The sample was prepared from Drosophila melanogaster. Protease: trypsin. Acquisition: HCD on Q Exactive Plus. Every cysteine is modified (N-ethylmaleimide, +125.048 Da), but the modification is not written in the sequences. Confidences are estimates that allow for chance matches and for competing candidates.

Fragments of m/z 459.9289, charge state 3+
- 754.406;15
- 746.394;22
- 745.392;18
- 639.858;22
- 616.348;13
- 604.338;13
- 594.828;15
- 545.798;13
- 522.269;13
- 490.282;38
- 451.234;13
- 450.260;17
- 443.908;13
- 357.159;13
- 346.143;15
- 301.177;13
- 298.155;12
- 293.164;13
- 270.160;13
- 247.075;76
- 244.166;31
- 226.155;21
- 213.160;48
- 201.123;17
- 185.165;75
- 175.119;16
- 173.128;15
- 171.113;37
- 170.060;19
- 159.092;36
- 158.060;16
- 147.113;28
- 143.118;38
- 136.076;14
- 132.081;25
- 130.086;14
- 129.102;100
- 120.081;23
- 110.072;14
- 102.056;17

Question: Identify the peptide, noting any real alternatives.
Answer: VAVEPKNPADLPK (near certain, 99%)

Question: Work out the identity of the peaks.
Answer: 147.113: y1+ | 244.166: y2+ | 754.406: y7+ | 490.282: y9++ | 604.338: y11++ | 639.858: y12++ | 171.113: b2+ | 129.102: y1-H2O+ | 130.086: y1-NH3+ | 226.155: y2-H2O+ | 545.798: y10-H2O++ | 143.118: a2+ | 102.056: imm. E

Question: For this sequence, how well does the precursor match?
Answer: Taking 459.9294 as the calculated m/z, the error equals -1.1 ppm.

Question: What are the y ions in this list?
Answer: y1, y2, y7, y9, y11 and y12.